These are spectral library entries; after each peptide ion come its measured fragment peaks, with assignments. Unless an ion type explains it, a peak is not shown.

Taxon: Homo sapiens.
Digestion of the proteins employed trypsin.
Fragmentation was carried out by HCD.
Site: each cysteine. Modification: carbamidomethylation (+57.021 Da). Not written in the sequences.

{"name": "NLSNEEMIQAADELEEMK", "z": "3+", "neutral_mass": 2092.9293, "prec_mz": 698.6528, "mz": [1035.469, 964.432, 893.393, 818.335, 200.140, 687.294, 1146.504, 129.103, 801.312, 1163.525, 778.366, 228.135, 649.326, 536.242, 147.114, 278.155, 407.199, 242.151, 573.261, 931.413, 389.186, 800.320, 914.389, 670.272, 558.253, 245.076, 460.170, 259.094, 1276.621, 187.072, 669.284, 130.087, 243.135], "intensity": [100, 85, 70, 63, 60, 53, 43, 40, 35, 33, 31, 30, 29, 29, 24, 22, 20, 20, 19, 19, 16, 15, 15, 15, 15, 14, 13, 13, 12, 11, 11, 11, 10], "label": ["y9", "y8", "y7", "b7", "a2", "b6", "y10-NH3", "y1-H2O", "b7-NH3", "y10", "y6", "b2", "y5", "y4", "y1", "y2", "y3", "int IQ", "y10-H2O²⁺", "b8", "y3-H2O", "b7-H2O", "b8-NH3", "b6-NH3", "b5", "int DE", "int SNEE", "int EE", "y11", "int AD", "b6-H2O", "y1-NH3", "int EL"]}
Confidence: high

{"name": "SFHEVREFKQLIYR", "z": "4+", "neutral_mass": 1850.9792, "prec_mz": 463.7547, "mz": [539.969, 207.114, 451.269, 405.229, 405.479, 338.182, 564.353, 459.749, 459.499, 580.797, 235.109, 459.253, 120.081, 442.246, 494.283, 110.072, 467.915, 175.120, 441.996, 501.210, 372.169, 589.325, 740.920, 354.158, 516.754, 692.411, 676.400, 588.992, 645.332, 636.318, 644.828, 267.110, 346.709], "intensity": [100, 73, 54, 34, 31, 30, 23, 23, 21, 15, 13, 12, 11, 10, 10, 9, 8, 8, 7, 7, 7, 6, 5, 5, 4, 4, 4, 4, 4, 4, 3, 3, 3], "label": ["y12³⁺", "a2", "y3", "y12⁴⁺", "y12⁴⁺ iso1", "y2", "y4", "precursor-NH3⁴⁺ iso1", "precursor-NH3⁴⁺", "b9²⁺", "b2", "precursor-H2O⁴⁺", "F immonium", "y13⁴⁺ iso1", "y11³⁺", "H immonium", "b11³⁺", "y1", "y13⁴⁺", "b4", "b3", "y13³⁺ iso1", "y11²⁺", "b3-H2O", "b8²⁺", "y5", "y10²⁺", "y13³⁺", "b10²⁺ iso1", "b10-NH3²⁺", "b10²⁺", "int HE", "y5²⁺"]}
Confidence: high